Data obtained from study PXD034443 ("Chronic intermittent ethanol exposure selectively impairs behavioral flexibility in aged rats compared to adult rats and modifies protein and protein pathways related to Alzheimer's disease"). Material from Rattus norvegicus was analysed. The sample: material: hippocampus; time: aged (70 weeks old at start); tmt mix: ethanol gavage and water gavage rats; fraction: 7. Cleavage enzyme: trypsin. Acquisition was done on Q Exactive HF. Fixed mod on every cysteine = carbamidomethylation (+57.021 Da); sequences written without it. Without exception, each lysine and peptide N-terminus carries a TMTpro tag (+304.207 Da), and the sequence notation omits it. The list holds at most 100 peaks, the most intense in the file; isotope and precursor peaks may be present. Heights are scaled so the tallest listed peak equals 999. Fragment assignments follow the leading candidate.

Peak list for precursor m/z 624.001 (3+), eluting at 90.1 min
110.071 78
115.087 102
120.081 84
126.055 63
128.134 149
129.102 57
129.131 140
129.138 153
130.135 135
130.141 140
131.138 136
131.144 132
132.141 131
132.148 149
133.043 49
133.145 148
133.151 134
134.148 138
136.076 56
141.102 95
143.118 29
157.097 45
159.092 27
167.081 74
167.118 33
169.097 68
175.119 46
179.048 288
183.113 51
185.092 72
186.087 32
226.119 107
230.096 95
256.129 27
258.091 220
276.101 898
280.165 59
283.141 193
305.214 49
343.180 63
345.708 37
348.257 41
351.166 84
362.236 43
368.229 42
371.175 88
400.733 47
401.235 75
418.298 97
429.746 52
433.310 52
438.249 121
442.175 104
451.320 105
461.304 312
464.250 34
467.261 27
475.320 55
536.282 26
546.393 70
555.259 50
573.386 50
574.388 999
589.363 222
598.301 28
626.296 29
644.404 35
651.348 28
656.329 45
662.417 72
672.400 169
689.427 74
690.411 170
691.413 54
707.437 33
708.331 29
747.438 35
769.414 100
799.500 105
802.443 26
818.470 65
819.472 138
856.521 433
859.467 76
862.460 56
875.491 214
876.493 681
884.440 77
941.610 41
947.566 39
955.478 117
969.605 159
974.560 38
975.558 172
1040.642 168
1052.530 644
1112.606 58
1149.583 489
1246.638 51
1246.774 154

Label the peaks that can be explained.
179.048 [y1], 276.101 [y2], 362.236 [b1], 461.304 [b2], 574.388 [b3], 799.500 [b5], 856.521 [b6], 969.605 [b7], 1040.642 [b8], 258.091 [y2-H2O], 371.175 [y3-H2O], 433.310 [a2], 546.393 [a3], 941.610 [a7], 256.129 [internal APS], 283.141 [internal PQG], 442.175 [internal PSPC], 467.261 [internal PQGIA], 555.259 [internal PSPCI], 133.043 [imm(C(cam))], 305.214 [cleaved tag], 128.134 [tag reporter], 129.131 [tag reporter], 129.138 [tag reporter], 130.135 [tag reporter], 130.141 [tag reporter], 131.138 [tag reporter], 131.144 [tag reporter], 132.141 [tag reporter], 132.148 [tag reporter], 133.145 [tag reporter], 133.151 [tag reporter], 134.148 [tag reporter]

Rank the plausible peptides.
GVIPQGIAPSPCIPC
Match confidence: firm